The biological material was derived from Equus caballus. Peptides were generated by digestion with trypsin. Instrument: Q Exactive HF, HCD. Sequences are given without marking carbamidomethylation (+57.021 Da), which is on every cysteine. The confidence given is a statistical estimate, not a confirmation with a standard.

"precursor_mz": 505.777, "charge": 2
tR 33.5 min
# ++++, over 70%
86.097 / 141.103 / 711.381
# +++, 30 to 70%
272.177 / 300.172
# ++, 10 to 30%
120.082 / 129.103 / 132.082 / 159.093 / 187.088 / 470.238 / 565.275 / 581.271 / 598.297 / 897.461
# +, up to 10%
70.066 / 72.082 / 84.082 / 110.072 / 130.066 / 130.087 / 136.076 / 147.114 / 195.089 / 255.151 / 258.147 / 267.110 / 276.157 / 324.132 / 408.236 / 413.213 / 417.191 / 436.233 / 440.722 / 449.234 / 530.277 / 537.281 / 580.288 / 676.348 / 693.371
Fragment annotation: immonium K-NH3 (84.082), immonium L/I (86.097), immonium H (110.072), y1-H2O (129.103), y1-NH3 (130.087), y1 (147.114), immonium W (159.093), internal GH (195.089), y2-H2O (258.147), internal HE (267.110), a2 (272.177), y2 (276.157), b2 (300.172), internal GHE (324.132), y3 (413.213), internal LQGH (436.233), y7-NH3^2 (440.722), y7^2 (449.234), y4 (470.238), y5-H2O (580.288), y5-NH3 (581.271), y5 (598.297), y6-H2O (693.371), y6 (711.381), y7 (897.461)
Leading candidate: LWLQGHEK
P(correct): 99%
PTMs: none
Calculated mass: 1009.5345 Da
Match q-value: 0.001
Precursor neutral mass: 1009.539 Da
Termini: one end was not made by the enzyme
Stretches of unproven order: none